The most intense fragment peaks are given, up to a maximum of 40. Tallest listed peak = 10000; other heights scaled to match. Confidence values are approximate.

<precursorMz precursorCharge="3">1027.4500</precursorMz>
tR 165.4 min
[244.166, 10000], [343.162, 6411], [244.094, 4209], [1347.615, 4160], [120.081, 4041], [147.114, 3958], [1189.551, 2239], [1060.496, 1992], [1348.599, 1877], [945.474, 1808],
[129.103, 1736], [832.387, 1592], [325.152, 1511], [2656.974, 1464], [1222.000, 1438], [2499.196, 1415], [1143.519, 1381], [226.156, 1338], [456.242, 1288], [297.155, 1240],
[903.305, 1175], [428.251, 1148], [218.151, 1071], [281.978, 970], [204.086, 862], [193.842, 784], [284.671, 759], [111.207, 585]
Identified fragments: 129.103 [y(1)-H2O], 147.114 [y(1)], 226.156 [y(2)-H2O], 244.094 [b(2)], 244.166 [y(2)], 325.152 [b(3)-H2O], 343.162 [b(3)], 428.251 [a(4)], 456.242 [b(4)], 832.387 [y(7)], 945.474 [y(8)], 1060.496 [y(9)], 1189.551 [y(10)], 1347.615 [y(12)]
Possible identities:
1) ENVISSSPEDSGMGNDISAEDIC[Carbamidomethyl]AEDIPK at M+1 (tentative)
2) ENVISSSPEDSGMGN[Deamidated]DISAEDIC[Carbamidomethyl]AEDIPK (speculative)
From protein: Zinc finger and BTB domain-containing protein 11 (ZBTB11, O95625); Residues: 444-472; Observed mass: 3079.328 Da (M+1 peak)

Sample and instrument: In terms of species, the sample is from Homo sapiens. The sample: strain: HEK293T; material: cells; method: Q Exactive, data-dependent MS/MS. Enzyme: trypsin. The data were collected using HCD fragmentation.